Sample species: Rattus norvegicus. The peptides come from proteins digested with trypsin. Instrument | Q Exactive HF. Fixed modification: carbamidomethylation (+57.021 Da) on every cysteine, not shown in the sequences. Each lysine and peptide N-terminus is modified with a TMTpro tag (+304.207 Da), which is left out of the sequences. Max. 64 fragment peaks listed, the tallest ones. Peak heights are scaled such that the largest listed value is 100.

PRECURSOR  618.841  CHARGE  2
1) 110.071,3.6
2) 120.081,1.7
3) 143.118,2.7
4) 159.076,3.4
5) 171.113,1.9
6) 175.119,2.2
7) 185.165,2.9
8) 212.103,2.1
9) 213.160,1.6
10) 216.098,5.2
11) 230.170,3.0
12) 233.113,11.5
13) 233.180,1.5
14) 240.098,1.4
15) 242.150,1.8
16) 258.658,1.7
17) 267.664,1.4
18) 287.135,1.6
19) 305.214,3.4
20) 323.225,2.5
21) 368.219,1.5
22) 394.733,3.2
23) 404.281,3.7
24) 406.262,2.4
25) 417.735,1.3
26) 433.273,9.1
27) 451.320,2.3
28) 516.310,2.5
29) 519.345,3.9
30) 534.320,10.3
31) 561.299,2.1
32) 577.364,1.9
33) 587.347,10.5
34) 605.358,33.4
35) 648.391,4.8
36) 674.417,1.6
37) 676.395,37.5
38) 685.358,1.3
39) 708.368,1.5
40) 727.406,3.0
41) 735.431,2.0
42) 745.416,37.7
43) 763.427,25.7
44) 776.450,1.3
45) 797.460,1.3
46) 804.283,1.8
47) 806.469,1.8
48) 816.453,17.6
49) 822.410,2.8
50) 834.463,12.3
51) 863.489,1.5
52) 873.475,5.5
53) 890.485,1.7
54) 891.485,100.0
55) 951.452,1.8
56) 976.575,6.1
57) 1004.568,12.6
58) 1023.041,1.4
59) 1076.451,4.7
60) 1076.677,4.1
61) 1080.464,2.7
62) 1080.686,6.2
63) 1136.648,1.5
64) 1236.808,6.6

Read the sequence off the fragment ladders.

The neutral mass calculated from the precursor m/z 618.841 and charge 2+ is 1235.667 Da.

The b series goes from the N-terminus, and its starting value is a proton (1.007):
b1 433.273: +432.266 = Q with the terminal +304.21
b2 534.320: +101.047 = T
b3 605.358: +71.038 = A
b4 676.395: +71.037 = A
b5 763.427: +87.032 = S
b6 834.463: +71.036 = A
b7 891.485: +57.022 = G
b8 1004.568: +113.083 = L/I
Spacing between the final b ion and MH+ minus water: 214.10 = maybe D + V; order not shown

Combined: QTAASAGL[214.10 Da]. These steps give only the mass of each gap. I and L are not distinguished.

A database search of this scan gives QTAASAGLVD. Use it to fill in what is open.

214.10 Da is VD, whose residues add up to 214.095.
Its calculated mass is 1235.668 Da, and the precursor gives 1235.667.

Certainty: confident
Fragment assignments: int GL-CO at 143.12, int AS at 159.08, int GL at 171.11, int LV-CO at 185.17, int LV at 213.16, int SAG at 216.10, y2 at 233.11, int AGL at 242.15, int ASAG at 287.14, cleaved tag at 305.21, b1 at 433.27, b2-H2O at 516.31, b2 at 534.32, a3 at 577.36, b3-H2O at 587.35, b3 at 605.36, b4 at 676.40, y8-H2O at 685.36, a5 at 735.43, b5-H2O at 745.42, b5 at 763.43, a6 at 806.47, b6-H2O at 816.45, b6 at 834.46, a7 at 863.49, b7-H2O at 873.48, b7 at 891.49, a8 at 976.58, b8 at 1004.57